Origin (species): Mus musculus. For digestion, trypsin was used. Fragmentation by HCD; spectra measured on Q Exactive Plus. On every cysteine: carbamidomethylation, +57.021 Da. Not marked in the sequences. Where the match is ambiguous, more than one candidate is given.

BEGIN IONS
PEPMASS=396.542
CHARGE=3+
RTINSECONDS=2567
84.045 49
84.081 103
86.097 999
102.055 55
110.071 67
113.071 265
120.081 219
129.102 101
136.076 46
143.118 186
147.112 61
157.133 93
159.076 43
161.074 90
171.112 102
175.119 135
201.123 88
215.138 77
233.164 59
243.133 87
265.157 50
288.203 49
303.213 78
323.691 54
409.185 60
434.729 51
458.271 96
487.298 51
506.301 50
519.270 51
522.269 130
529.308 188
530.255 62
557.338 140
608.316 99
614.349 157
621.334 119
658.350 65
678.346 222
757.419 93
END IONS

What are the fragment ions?
- 175.119: y(1) +R
- 303.213: y(2) +K
- 529.308: y(4) +PE
- 265.157: y(4)++
- 658.350: y(5) +E
- 757.419: y(6) +V
- 434.729: y(7)-H2O++
- 161.074: a(2)
- 84.045: imm E-H2O
- 84.081: imm K-NH3
- 86.097: imm L/I
- 102.055: imm E

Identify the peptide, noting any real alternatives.
GMIEVEPEKR - 99%

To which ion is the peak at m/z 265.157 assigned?
For m/z 265.157, the assignment is y(4)++: the last 4 residues (PEKR), charge 2+.

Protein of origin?
Serine/threonine-protein kinase BRSK1 (Brsk1, Q5RJI5), residues 264 to 273.

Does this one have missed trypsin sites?
1: after K9.